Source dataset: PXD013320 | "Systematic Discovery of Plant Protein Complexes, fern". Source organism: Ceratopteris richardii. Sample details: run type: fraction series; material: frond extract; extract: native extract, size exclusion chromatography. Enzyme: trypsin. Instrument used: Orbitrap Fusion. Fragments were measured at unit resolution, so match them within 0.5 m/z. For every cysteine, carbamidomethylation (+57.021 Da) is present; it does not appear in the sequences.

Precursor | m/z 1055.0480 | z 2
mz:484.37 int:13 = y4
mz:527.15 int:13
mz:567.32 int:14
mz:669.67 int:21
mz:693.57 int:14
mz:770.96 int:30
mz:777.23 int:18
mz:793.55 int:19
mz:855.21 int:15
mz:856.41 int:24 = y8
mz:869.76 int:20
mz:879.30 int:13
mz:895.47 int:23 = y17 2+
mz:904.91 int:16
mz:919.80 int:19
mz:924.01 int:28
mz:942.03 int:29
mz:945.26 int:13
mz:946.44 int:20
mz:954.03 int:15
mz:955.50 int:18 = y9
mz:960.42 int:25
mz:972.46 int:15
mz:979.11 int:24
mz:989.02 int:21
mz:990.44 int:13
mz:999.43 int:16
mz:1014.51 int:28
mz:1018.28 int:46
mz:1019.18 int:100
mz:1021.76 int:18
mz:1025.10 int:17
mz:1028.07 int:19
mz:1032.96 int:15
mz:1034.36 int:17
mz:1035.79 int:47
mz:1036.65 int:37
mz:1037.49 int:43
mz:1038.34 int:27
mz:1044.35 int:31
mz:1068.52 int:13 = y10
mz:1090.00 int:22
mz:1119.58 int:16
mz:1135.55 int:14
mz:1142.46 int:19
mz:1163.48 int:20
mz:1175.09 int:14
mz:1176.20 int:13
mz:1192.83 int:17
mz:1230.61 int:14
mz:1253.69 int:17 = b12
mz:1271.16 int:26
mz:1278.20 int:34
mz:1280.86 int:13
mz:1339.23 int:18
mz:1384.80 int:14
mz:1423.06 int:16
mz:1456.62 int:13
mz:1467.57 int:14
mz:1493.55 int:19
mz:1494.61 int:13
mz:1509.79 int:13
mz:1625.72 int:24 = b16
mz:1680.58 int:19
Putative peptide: TM(ox)AISDYATALVESGVPVIR
Probability: 0.90
Modifications: oxidation on M2 | Molecular formula: C92H153N23O31S | Monoisotopic mass: 2108.0824 Da | Error: -0.4 ppm | Intensity explained: 10% | Backbone bonds with an ion: 5 of 19 | Measured neutral mass: 2108.081 Da | Order not shown by the fragments: T1-A3, I4-A10, E13-V16, P17-R20